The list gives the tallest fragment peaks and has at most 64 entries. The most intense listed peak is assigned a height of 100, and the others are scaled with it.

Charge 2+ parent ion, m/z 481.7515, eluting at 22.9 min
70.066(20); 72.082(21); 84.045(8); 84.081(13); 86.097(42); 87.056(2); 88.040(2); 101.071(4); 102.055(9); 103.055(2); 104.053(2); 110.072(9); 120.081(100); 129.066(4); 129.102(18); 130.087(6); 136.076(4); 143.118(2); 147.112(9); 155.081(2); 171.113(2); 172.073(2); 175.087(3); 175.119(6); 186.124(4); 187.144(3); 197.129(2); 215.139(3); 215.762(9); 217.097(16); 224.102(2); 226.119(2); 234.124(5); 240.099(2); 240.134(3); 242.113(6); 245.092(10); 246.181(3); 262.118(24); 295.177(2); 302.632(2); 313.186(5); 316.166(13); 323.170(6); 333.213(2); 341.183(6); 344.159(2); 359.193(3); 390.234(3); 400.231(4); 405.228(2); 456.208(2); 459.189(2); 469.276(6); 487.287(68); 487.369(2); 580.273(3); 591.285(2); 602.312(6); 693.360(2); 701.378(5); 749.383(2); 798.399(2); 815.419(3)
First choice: FNVDPGSVK [0.99]
Precursor error: +1.6 ppm; Share of listed intensity explained: 64%; Cleavages seen: 8 of 8; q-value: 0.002; Protein match: Calpain A (EmuJ_000911200, A0A068Y9K5); Protein positions: 47-55; Specificity: one end was not made by the enzyme; Residues the ladder does not order: none
Peak labels:
147.112,y1
246.181,y2
333.213,y3
390.234,y4
487.287,y5
602.312,y6
701.378,y7
815.419,y8
262.118,b2
129.102,y1-H2O
130.087,y1-NH3
469.276,y5-H2O
798.399,y8-NH3
245.092,b2-NH3
344.159,b3-NH3
459.189,b4-NH3
234.124,a2
155.081,internal-PG
224.102,internal-PGS-H2O
242.113,internal-PGS
341.183,internal-PGSV
70.066,imm P
72.082,imm V
84.081,imm K-NH3
87.056,imm N
88.040,imm D
120.081,imm F

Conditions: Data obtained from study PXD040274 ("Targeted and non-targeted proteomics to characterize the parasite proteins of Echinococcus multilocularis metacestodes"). Origin (species): Echinococcus multilocularis. Recorded for this sample: material: metacestode vesicle tissue; method: nanoLC C18, Q Exactive, data-dependent label-free. Enzyme: trypsin. Ions fragmented via HCD.